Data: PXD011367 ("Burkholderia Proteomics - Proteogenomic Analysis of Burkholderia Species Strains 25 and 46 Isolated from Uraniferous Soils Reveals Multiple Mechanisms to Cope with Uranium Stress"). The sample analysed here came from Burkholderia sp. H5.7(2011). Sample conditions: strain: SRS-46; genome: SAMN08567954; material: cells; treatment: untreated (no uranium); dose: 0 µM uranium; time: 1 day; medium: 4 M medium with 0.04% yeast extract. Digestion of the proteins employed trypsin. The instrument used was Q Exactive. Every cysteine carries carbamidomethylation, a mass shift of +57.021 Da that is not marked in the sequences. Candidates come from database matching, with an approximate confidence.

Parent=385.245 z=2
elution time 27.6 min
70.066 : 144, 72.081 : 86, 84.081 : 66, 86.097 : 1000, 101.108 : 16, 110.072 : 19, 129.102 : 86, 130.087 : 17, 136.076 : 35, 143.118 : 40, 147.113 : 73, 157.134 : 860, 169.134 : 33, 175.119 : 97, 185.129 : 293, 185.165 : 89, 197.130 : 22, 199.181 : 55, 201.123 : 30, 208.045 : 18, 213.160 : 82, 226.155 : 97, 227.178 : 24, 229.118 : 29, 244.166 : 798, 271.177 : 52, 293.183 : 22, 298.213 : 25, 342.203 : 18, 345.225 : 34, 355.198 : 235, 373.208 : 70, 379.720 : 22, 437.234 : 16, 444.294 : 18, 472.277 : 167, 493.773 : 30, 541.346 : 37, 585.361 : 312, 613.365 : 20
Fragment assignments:
  86.097 immonium L/I
  157.134 a2+
  244.166 y2+
  585.361 y5+
  185.129 b2+
  355.198 y3-H2O+
  472.277 y4+
  70.066 immonium P
  226.155 y2-H2O+
  185.165 int LV-CO
  72.081 immonium V
  129.102 y1-H2O+
  213.160 int LV
  147.113 y1+
  373.208 y3+
  84.081 immonium K-NH3
  199.181 int LL-CO
  201.123 int VE-CO
  229.118 int VE
  298.213 b3+
  227.178 int LL
  293.183 y5++
  342.203 int LVE
  130.087 y1-NH3+
  101.108 immonium K
Matches:
  ALLVEPK (0.95)
Mods: none | Calculated monoisotopic mass: 768.4745 Da | Explained intensity: 91% | Backbone bonds with an ion: 5 of 6 | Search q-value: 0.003